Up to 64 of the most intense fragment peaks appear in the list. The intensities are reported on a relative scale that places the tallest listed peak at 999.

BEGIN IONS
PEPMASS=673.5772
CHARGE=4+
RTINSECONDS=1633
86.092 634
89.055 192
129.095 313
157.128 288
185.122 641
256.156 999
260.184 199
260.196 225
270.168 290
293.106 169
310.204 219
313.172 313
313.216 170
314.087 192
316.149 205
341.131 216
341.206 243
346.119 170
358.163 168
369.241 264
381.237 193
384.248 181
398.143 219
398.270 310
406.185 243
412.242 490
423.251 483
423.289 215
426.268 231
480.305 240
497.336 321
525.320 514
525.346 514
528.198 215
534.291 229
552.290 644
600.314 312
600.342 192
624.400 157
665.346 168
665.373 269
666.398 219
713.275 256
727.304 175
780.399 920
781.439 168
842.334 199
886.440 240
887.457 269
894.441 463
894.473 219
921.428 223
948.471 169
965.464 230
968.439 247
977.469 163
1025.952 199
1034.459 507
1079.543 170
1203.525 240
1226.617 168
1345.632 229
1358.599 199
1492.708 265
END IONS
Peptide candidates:
- LAALGVVDSEIMHEFNANDLEYLK (fairly confident)
Modified residues: none; Molecular formula: C120H187N29O39S; Theoretical neutral mass: 2690.3262 Da; Precursor error: -17.2 ppm; Intensity explained: 33%; Cleavages seen: 13 of 23; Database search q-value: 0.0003; Organism: Helicobacter pylori; Neutral mass: 2690.280 Da
Explained peaks: y2 at 260.196; y3 at 423.251; y4 at 552.290; y5 at 665.373; y6 at 780.399; y7 at 894.441; y9 at 1079.543; y10 at 1226.617; y12 at 1492.708; y17 2+ at 1034.459; b4 at 369.241; b5 at 426.268; b6 at 525.346; b7 at 624.400; y4-H2O at 534.291; y8-NH3 at 948.471; y16-NH3 2+ at 968.439; y17-NH3 2+ at 1025.952

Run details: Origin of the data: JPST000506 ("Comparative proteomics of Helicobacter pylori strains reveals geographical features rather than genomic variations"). The sample: organism: Helicobacter pylori. The digestion used trypsin.